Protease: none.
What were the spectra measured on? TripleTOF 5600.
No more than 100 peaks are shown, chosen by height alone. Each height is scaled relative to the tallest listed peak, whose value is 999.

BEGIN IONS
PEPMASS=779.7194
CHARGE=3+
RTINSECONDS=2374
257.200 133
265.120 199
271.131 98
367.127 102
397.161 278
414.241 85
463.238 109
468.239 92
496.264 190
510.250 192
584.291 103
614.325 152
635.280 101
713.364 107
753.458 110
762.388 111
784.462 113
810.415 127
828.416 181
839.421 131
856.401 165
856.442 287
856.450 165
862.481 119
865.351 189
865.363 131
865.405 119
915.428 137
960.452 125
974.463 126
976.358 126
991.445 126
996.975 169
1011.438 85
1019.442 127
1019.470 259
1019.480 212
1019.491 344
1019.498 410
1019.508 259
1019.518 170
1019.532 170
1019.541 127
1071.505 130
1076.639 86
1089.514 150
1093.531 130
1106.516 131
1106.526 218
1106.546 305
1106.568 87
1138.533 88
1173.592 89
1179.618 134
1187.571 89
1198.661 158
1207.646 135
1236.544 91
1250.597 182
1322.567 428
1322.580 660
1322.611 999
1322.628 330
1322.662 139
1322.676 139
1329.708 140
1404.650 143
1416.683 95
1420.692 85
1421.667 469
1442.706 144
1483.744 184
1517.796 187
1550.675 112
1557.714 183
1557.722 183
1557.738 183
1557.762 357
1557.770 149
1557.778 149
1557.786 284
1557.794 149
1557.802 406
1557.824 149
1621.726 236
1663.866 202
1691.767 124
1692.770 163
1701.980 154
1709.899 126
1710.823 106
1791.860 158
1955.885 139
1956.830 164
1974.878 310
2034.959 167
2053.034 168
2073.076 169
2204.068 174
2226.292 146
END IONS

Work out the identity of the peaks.
414.241 -> y4-H2O, 510.250 -> b8 2+, 614.325 -> b5, 839.421 -> b7-NH3, 856.442 -> b7, 996.975 -> b18 2+, 1019.491 -> b8, 1089.514 -> b9-NH3, 1106.526 -> b9, 1322.611 -> b11, 1404.650 -> b12-NH3, 1421.667 -> b12, 1550.675 -> b13, 1621.726 -> b14, 1692.770 -> b15, 1791.860 -> b16, 1974.878 -> b18-H2O

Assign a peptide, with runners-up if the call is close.
  [+42.0106]-SSQIRQNYSTDVEAAVNSLVN	almost certain, 99%

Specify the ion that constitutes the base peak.
m/z 1322.611, ion b11, the first 11 residues (SSQIRQNYSTD), charge 1+.

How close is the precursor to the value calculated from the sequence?
The theoretical m/z is 779.7154, which gives an error of +5.1 ppm.